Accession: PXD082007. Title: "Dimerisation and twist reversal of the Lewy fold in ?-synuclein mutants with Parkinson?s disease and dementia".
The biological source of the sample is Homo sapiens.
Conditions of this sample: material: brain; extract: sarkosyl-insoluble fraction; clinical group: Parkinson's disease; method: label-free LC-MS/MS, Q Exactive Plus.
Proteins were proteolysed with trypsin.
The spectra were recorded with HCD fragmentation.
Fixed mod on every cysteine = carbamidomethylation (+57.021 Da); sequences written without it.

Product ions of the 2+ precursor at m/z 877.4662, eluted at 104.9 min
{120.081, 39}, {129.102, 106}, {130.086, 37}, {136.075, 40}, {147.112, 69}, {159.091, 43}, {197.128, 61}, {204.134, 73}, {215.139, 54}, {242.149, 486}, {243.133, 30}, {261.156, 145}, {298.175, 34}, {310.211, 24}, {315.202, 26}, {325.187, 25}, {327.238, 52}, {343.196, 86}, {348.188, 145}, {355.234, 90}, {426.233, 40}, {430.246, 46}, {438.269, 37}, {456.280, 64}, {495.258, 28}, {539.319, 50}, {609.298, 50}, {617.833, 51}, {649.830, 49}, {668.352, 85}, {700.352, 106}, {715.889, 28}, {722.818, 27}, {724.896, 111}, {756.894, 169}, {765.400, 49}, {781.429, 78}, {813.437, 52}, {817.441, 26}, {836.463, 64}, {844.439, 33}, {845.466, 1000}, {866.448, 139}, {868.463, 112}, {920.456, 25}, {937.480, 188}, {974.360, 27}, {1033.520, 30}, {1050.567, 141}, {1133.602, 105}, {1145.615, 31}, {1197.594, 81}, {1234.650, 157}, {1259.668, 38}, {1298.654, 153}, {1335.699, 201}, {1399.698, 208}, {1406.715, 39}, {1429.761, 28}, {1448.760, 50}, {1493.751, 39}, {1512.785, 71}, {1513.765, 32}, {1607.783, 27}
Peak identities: 147.112 y1, 204.134 y2, 261.156 y3, 348.188 y4, 495.258 y5, 609.298 y6, 765.400 y7, 866.448 y8, 937.480 y9, 1050.567 y10, 1197.594 y11, 1298.654 y12, 649.830 y12^2+, 1399.698 y13, 700.352 y13^2+, 1512.785 y14, 756.894 y14^2+, 813.437 y15^2+, 242.149 b3, 355.234 b4, 456.280 b5, 817.441 b8, 1259.668 b12, 129.102 y1-H2O, 130.086 y1-NH3, 920.456 y9-NH3, 1133.602 y11-CH4SO, 1234.650 y12-CH4SO, 617.833 y12-CH4SO^2+, 1335.699 y13-CH4SO, 668.352 y13-CH4SO^2+, 724.896 y14-CH4SO^2+, 438.269 b5-H2O, 539.319 b6-H2O, 327.238 a4, 845.466 prec-CH4SO^2+, 868.463 prec-H2O^2+, 197.128 int(LT-H2O), 215.139 int(LT), 120.081 F immonium
Sequence: GAILTTM[Oxidation]LATRNFSGGK, high, 99%
Modified residues: oxidation on M7; Calculated monoisotopic mass: 1752.9193 Da; Share of listed intensity explained: 84%; Cleavages seen: 15 of 16; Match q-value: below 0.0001; Protein: Calcium/calmodulin-dependent protein kinase type II subunit alpha (CAMK2A, Q9UQM7); Protein positions: 301-317; Observed mass: 1752.918 Da